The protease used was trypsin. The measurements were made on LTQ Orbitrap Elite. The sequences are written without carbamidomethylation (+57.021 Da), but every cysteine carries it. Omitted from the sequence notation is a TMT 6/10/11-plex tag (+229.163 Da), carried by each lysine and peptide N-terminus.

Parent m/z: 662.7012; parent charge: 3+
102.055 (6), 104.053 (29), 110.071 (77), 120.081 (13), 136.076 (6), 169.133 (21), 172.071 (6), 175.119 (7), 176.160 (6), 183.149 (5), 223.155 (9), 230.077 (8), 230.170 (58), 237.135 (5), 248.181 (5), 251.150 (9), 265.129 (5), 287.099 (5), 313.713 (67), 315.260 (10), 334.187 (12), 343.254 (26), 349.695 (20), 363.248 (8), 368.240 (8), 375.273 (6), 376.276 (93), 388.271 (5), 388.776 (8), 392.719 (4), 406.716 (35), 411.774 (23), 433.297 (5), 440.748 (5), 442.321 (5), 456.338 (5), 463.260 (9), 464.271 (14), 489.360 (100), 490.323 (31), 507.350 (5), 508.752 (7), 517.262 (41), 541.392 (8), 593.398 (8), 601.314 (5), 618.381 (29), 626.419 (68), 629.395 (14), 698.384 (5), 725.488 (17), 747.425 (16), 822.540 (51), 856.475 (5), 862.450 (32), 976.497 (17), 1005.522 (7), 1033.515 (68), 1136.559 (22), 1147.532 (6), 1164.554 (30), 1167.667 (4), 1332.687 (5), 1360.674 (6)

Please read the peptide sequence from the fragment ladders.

The precursor at m/z 662.7012 with charge 3+ has a neutral mass of 1985.082 Da.

y ladder (C-terminus first), start = water + proton (19.018):
y1 376.276: +357.258 = K(+229.16)
y2 489.360: +113.084 = L/I
y3 626.419: +137.059 = H
y4 725.488: +99.069 = V
y5 822.540: +97.052 = P
Taking the last y ion from MH+ leaves 1163.55 = a gap, left open

Stepping through the b ions from the N-terminus, beginning from a proton (1.007):
b1 343.254: +342.247 = L/I with the terminal +229.16
b2 490.323: +147.069 = F
b3 618.381: +128.058 = Q
b4 747.425: +129.044 = E
b5 862.450: +115.025 = D
b6 976.497: +114.047 = N
b7 1033.515: +57.018 = G
b8 1164.554: +131.039 = M
b10 1360.674: +196.120 = a gap that could be P + V
Interval from the last b ion to the full peptide (MH+ less H2O): 607.40 = a gap, left open

With a calculated mass of 1985.081 Da, LFQEDNGMPVHLK is the matched peptide. The mass differences alone cannot distinguish L from I.

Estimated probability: 99%
Peak identities:
mz,ion
376.276,y1
489.360,y2
626.419,y3
313.713,y3^2+
725.488,y4
363.248,y4^2+
822.540,y5
411.774,y5^2+
343.254,b1
490.323,b2
618.381,b3
747.425,b4
862.450,b5
976.497,b6
1033.515,b7
1164.554,b8
1360.674,b10
1147.532,b8-NH3
315.260,a1
1005.522,a7
1136.559,a8
1332.687,a10
172.071,int(NG)
223.155,int(HL-CO)
230.077,int(DN)
237.135,int(VH)
251.150,int(HL)
287.099,int(DNG)
334.187,int(PVH)
102.055,Imm-E
104.053,Imm-M
110.071,Imm-H
120.081,Imm-F
230.170,whole tag